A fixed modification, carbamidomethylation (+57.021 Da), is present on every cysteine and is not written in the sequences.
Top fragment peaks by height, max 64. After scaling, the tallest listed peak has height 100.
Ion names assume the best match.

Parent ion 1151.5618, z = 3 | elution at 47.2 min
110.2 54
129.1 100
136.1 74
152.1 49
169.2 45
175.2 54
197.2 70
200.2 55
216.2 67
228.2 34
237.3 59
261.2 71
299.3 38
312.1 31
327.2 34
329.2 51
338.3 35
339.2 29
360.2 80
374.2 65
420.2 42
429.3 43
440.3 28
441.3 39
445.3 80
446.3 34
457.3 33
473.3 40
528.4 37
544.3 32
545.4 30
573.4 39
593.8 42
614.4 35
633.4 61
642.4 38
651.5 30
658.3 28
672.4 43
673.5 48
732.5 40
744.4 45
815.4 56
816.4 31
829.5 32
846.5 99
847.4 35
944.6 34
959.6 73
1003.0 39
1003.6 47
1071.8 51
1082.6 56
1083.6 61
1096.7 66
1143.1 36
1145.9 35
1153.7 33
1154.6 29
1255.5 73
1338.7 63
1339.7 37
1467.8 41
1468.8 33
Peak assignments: y1 +R at 175.2; y3 +MN at 420.2; y5 +NV at 633.4; y6 +V at 732.5; y7 +N at 846.5; y8 +L at 959.6; y9 +H at 1096.7; y12 +GGQ at 1338.7; y13 +E at 1467.8; y18(2+) at 1003.0; y19(2+) +H at 1071.8; y22(2+) +GYF at 1255.5; b4 at 457.3; b5 +A at 528.4; b8 +GLM at 829.5; b9 +D at 944.6; b4-NH3 at 440.3; precursor-H2O(3+) at 1145.9; imm(H) at 110.2; imm(Y) at 136.1; y7 iso1 at 847.4; y12 iso1 at 1339.7; y13 iso1 at 1468.8
Best candidate: KTNLAGLMDGYFHHEASIEGGQHLNVNVMNR
Conf.: confident
Modified residues: none; Elemental formula: C148H230N46O46S2; Theoretical neutral mass: 3451.6514 Da; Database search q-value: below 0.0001; Protein: Formate acetyltransferase 1 (pflB, P09373)

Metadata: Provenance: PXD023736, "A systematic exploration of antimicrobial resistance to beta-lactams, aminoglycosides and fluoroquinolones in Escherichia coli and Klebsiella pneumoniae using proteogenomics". The sample derives from Escherichia coli. Recorded for this sample: material: cell pellet; medium: Mueller-Hinton II broth; time: overnight culture. Proteolytic enzyme: trypsin. Which instrument and fragmentation? Orbitrap Fusion Lumos and HCD. The fragment scans are low resolution (about ±0.5 m/z).